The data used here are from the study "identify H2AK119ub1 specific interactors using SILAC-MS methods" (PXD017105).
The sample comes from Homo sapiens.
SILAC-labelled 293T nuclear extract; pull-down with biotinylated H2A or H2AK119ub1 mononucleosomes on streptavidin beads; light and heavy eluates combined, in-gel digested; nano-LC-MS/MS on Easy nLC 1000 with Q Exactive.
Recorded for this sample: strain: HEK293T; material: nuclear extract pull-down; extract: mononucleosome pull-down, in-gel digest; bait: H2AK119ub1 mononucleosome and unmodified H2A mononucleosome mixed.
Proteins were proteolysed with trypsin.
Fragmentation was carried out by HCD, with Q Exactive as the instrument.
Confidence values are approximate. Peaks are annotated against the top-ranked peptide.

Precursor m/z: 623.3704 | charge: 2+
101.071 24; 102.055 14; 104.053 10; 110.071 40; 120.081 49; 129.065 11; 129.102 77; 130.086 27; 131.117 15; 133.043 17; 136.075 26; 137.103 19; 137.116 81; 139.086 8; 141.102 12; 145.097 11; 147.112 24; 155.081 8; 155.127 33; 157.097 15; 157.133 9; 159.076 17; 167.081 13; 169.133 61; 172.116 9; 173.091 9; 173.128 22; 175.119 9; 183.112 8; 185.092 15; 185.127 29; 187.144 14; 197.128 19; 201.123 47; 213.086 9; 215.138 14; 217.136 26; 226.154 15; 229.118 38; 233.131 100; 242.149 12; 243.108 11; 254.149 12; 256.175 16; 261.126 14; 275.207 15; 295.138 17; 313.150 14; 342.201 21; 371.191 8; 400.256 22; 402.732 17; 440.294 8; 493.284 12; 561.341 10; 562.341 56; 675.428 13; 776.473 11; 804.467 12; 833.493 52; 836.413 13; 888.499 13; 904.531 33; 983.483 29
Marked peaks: 185.127 = y1, 562.341 = y5, 675.428 = y6, 776.473 = y7, 833.493 = y8, 904.531 = y9, 229.118 = b2, 342.201 = b3, 201.123 = a2, 242.149 = LAG internal
Call: LDLAGTLPGSK[Label:13C(6)15N(2)]R[Label:13C(6)15N(4)] - near certain, 99%
Mods: a heavy SILAC label on K11 and a heavy SILAC label on R12
Cleavages seen: 7 of 11
From protein: Proliferation marker protein Ki-67 (MKI67, P46013)
Protein positions: 1198-1209
Protein's organism: Homo sapiens
Measured neutral mass: 1244.726 Da